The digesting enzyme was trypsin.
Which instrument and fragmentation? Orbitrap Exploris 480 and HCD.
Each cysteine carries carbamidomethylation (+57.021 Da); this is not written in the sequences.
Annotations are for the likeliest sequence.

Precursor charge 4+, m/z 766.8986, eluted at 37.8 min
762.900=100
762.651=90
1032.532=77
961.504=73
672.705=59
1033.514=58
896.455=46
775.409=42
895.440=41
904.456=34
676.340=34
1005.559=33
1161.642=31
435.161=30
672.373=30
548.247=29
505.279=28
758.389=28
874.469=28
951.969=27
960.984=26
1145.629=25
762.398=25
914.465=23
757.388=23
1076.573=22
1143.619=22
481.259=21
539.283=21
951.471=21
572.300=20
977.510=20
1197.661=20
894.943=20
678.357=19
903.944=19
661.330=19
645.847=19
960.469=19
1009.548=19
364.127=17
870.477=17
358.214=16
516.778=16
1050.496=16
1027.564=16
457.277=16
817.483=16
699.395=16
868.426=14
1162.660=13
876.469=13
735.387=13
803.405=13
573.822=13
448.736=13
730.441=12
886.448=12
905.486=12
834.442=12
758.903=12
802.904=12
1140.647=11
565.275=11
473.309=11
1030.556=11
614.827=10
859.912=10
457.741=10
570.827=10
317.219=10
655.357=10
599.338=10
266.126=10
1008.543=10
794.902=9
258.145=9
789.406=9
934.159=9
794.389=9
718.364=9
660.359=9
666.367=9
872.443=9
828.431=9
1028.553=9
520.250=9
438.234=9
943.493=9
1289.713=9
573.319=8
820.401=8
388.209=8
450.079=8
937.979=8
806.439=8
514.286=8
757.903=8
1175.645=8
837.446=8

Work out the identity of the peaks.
[(258.15, "y_2-NH3"), (266.13, "b_2"), (364.13, "b_3-NH3"), (388.21, "y_6 2+"), (435.16, "b_4-NH3"), (438.23, "y_3"), (481.26, "y_8 2+"), (516.78, "y_9 2+"), (539.28, "y_4"), (548.25, "b_5-NH3"), (565.28, "b_5"), (573.32, "y_10 2+"), (660.36, "b_6-H2O"), (661.33, "b_6-NH3"), (672.37, "y_18 3+"), (672.71, "y_18 3+ isotope"), (676.34, "y_5"), (678.36, "b_6"), (718.36, "b_7-NH3"), (735.39, "b_7"), (757.39, "y_6-H2O"), (758.39, "y_6-NH3"), (762.40, "p-H2O 4+"), (762.65, "p-NH3 4+"), (762.90, "p-NH3 4+ isotope"), (775.41, "y_6"), (794.39, "b_15-NH3 2+"), (802.90, "b_15 2+"), (803.41, "b_15 2+ isotope"), (859.91, "b_16-NH3 2+"), (868.43, "b_16 2+"), (874.47, "y_7"), (876.47, "b_25 3+"), (894.94, "b_17-H2O 2+"), (895.44, "b_17-NH3 2+"), (903.94, "b_17 2+"), (943.49, "y_8-H2O"), (951.47, "b_18-H2O 2+"), (951.97, "b_18-NH3 2+"), (960.47, "b_18 2+"), (961.50, "y_8"), (1032.53, "y_9"), (1050.50, "b_10"), (1145.63, "y_10")]

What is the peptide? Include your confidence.
QHDALLGAEDPKLSEMALLASVVHTYQK, 99%
Further peaks fit a co-eluting peptide: HGIYALTGTIIGVTSSSAVGVAVK/3 at m/z 767.76, with y_3 317.22, y_5 473.31, b_6 655.36, y_9 817.48, y_11 1005.56, b_10 1027.56, b_11 1140.65, y_13 1161.64, b_12 1197.66